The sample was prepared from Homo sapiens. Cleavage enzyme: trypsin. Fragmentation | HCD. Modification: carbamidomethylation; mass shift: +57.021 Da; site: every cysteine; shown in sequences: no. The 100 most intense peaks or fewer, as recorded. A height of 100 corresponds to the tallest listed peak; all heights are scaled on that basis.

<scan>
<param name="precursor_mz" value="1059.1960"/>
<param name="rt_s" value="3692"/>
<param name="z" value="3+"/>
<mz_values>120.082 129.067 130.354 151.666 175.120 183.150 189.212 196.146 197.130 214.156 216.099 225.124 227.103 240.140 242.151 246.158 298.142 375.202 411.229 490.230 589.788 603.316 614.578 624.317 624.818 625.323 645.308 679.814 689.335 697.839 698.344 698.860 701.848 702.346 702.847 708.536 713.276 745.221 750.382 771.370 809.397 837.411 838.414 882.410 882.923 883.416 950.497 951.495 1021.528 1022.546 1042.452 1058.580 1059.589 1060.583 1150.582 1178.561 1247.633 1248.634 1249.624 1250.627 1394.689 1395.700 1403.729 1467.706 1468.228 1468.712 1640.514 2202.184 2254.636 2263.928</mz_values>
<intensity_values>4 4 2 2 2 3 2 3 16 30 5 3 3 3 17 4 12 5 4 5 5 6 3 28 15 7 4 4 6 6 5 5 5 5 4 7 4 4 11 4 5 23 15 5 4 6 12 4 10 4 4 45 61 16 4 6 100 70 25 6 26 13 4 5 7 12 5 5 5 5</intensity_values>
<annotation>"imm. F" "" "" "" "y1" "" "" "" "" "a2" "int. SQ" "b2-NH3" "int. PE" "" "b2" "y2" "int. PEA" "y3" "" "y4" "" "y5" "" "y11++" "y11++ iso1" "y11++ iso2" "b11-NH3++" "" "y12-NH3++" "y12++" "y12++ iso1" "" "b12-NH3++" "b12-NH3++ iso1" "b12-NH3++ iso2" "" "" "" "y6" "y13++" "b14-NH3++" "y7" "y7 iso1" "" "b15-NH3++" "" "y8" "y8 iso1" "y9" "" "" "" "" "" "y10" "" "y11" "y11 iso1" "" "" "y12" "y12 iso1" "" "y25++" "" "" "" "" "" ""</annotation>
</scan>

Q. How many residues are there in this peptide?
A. Number of residues: 27.

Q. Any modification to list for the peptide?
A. Modifications to report: none.

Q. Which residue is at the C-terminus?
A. Arginine, symbol R.

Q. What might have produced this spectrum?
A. {"QIPISDHWSQNLSQFFPEAISFIDEAR": 0.98}

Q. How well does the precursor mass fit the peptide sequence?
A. Theory gives m/z 1059.1876; the error is then +7.9 ppm.

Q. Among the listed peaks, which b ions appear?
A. b2.

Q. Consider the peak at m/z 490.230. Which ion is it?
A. The ion y4 gives the peak at m/z 490.230; it corresponds to the last 4 residues (DEAR), charge 1+.